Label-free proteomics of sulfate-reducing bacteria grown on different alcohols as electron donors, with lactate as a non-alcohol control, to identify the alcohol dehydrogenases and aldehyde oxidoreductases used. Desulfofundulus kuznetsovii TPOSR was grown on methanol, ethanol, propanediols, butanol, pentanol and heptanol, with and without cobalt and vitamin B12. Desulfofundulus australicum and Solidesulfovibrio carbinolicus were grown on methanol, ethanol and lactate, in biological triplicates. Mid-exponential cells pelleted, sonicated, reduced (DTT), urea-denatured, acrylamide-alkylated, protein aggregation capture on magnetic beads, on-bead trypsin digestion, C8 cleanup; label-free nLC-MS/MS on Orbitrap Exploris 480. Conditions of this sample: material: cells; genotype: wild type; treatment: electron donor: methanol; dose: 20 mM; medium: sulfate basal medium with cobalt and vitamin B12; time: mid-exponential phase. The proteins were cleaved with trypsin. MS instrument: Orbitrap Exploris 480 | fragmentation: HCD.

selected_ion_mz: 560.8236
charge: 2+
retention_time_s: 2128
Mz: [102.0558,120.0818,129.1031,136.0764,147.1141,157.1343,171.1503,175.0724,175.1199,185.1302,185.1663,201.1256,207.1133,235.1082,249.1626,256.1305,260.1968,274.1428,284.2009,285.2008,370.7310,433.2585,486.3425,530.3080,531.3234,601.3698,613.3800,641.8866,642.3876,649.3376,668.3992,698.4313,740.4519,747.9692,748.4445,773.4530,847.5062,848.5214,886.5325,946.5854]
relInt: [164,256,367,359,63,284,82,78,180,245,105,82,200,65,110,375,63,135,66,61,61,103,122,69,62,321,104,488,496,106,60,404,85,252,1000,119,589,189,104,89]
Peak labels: 175.1199 [y1], 486.3425 [y4], 601.3698 [y5], 748.4445 [y6], 847.5062 [y7], 946.5854 [y8], 175.0724 [b2], 274.1428 [b3], 256.1305 [b3-H2O], 120.0818 [immonium F]
Assignment: SSVVFDVLVR
Est. probability: 99%
Error: +3.4 ppm; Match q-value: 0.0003; Observed mass: 1119.633 Da; Stretches of unproven order: V7-V9